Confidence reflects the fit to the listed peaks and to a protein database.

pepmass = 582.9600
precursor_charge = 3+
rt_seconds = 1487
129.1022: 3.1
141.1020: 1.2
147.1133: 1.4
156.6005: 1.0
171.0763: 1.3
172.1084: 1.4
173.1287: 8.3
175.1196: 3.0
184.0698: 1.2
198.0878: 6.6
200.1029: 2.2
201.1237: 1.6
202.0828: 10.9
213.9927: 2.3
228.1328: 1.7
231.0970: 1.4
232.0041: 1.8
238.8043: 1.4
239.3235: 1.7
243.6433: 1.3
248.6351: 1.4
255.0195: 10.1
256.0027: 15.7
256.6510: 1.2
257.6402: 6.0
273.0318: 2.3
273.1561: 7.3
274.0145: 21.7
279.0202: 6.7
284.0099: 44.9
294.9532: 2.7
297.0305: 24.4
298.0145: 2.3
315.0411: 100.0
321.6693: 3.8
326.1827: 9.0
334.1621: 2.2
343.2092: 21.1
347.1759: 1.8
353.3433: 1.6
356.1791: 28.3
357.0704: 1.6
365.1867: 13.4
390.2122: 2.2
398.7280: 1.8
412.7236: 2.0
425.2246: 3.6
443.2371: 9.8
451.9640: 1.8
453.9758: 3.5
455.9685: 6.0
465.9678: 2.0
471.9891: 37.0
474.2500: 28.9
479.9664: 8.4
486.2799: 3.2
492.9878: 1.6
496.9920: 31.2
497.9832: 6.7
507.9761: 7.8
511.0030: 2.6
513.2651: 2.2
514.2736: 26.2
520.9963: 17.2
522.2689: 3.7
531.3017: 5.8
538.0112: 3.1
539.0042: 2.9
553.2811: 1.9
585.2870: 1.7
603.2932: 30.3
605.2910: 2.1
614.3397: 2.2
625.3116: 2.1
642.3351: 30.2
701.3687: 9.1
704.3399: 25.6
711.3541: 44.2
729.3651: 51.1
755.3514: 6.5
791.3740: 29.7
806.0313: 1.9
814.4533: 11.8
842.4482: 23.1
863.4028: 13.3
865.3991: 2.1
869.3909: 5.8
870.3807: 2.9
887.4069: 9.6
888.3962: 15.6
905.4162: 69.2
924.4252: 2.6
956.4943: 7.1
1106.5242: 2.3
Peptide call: RAQSAQSINSTEMPAR
Est. probability: 99%
Modified residues: none; Formula: C69H119N25O26S; Calculated mass: 1745.8479 Da; Matched intensity: 55%; Backbone bonds with an ion: 11 of 15; Measured neutral mass: 1745.858 Da
Assigned peaks: y3^2 172.11, internal SI-CO 173.13, y1 175.12, internal AQ 200.10, internal SI 201.12, internal NS 202.08, internal IN 228.13, internal TE 231.10, b5-H2O^2 248.64, b5^2 257.64, b6^2 321.67, y3-NH3 326.18, y3 343.21, b7-H2O^2 356.18, b7^2 365.19, b8-H2O^2 412.72, b4-H2O 425.22, b4 443.24, y4 474.25, a5 486.28, b10-H2O^2 513.27, b5 514.27, b10^2 522.27, y5-H2O 585.29, y5 603.29, a6 614.34, b6-NH3 625.31, b6 642.34, a7 701.37, y6 704.34, b7-H2O 711.35, b7 729.37, y7 791.37, a8 814.45, b8 842.45, y8-H2O 887.41, y8-NH3 888.40, y8 905.42, b9 956.49

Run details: The sample originates from Homo sapiens. MS/MS fragmentation: HCD.